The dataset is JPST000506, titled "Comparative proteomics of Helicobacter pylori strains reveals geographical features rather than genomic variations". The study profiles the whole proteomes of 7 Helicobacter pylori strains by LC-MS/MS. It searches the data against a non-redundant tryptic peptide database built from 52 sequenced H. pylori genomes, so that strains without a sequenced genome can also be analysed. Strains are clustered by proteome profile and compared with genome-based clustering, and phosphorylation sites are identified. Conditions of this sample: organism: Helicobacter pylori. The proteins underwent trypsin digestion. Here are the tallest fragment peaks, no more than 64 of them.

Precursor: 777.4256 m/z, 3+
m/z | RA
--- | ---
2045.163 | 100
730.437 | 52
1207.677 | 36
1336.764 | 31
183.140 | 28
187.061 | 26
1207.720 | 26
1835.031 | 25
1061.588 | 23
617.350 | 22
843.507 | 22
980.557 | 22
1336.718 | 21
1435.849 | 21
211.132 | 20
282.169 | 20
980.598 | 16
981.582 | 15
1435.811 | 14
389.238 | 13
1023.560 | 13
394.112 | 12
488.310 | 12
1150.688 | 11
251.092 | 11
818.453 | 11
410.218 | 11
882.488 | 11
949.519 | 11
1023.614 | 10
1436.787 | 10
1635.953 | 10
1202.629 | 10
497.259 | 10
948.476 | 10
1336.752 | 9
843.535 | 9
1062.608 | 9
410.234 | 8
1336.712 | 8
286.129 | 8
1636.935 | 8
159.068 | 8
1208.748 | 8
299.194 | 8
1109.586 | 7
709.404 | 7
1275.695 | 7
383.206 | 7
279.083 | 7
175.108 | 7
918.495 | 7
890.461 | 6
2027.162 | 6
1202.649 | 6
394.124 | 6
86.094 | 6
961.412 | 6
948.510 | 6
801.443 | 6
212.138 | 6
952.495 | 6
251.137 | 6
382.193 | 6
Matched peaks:
imm L/I: 86.094
internal PLAQ: 410.234
y4: 488.310
y5: 617.350
y13-H2O++: 709.404
y6: 730.437
y7: 843.535
y16++: 882.488
y8: 980.598
y10: 1150.688
y11: 1207.720
y12: 1336.764
y13: 1435.811
y15: 1635.953
y17: 1835.031
y19-H2O: 2027.162
y19: 2045.163
Possible sequences:
1. DAVPLAQSLVEGGIHIIEVTLR, probability 99%
Modifications: none
Matched intensity: 40%
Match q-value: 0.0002
From protein: 2-dehydro-3-deoxy-phosphogluconate aldolase (F7218_06750, A0A7K1P1I2)
Residues: 25-46
Species: Helicobacter pylori
Stretches of unproven order: D1-V3, P4-L5, S8-L9, G13-I14, V19-R22